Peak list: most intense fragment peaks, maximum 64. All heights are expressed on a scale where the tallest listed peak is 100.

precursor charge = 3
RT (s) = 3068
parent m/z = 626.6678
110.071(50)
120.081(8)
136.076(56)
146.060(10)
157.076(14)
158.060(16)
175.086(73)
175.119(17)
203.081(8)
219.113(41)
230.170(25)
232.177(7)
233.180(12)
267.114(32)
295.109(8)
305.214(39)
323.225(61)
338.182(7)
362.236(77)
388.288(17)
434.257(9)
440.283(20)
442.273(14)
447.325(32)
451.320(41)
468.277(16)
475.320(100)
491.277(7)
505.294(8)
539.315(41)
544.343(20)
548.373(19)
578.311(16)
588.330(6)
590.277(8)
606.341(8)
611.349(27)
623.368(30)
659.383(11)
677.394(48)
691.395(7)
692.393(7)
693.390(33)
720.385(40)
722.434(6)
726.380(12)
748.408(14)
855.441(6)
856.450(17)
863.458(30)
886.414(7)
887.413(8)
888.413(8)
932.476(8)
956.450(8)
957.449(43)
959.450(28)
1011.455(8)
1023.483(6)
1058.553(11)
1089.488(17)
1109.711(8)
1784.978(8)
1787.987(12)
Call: (+304.21)-YAPGYNADVGDK(+304.21)
Reliability: secure
Modified residues: a TMTpro tag on the N-terminus and a TMTpro tag on K12 | Chemical formula: C72[13C]14H130N16[15N]4O26 | Theoretical neutral mass: 1876.9816 Da | Precursor error: -0.0 ppm | Explained intensity: 22% | Cleavages seen: 7 of 11 | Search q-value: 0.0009 | Neutral mass: 1876.982 Da
Peak annotations: 451.320 is y1+, 623.368 is y3+, 722.434 is y4+, 468.277 is b1+, 539.315 is b2+, 693.390 is b4+, 856.450 is b5+, 606.341 is y3-NH3+, 440.283 is a1+, 136.076 is imm(Y), 305.214 is whole tag

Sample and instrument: Sampled organism(s): Rattus norvegicus. Sample conditions: material: hippocampus; time: aged (70 weeks old at start); tmt mix: ethanol gavage and water gavage rats; fraction: 23. Cleavage enzyme: trypsin. The instrument used was Q Exactive HF.